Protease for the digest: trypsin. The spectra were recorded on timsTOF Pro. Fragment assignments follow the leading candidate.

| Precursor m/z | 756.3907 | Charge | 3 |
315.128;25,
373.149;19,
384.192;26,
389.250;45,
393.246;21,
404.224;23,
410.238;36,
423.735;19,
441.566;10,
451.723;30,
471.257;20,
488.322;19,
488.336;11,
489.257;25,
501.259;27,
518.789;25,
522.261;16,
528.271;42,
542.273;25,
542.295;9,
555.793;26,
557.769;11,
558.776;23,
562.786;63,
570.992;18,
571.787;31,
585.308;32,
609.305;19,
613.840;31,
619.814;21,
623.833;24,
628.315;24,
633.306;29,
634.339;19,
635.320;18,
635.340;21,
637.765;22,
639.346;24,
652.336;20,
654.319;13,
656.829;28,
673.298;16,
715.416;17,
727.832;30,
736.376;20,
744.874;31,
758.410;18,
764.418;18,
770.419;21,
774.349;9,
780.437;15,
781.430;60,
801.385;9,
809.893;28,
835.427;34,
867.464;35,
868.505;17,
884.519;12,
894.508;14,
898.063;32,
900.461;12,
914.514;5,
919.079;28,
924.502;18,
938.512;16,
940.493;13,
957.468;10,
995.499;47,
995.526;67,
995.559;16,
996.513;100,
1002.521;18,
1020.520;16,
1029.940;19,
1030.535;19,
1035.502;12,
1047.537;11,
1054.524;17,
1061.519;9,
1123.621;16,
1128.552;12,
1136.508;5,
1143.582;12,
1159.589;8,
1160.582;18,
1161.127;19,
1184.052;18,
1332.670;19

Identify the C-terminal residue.
R (arginine).

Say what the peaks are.
389.250 y(3)
488.322 y(4)
780.437 y(6)
867.464 y(7)
938.512 y(8)
995.526 y(9)
1020.520 y(20)^2
900.461 b(9)
501.259 b(10)^2
1159.589 b(12)
996.513 b(20)^2
489.257 y(9)-H2O^2
1054.524 b(11)-H2O
528.271 b(11)-NH3^2
571.787 b(12)-NH3^2
628.315 b(13)-NH3^2
656.829 b(14)-NH3^2

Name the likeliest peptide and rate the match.
VKVGDAAQMTASLGASYEVLTR
Probability correct: 0.99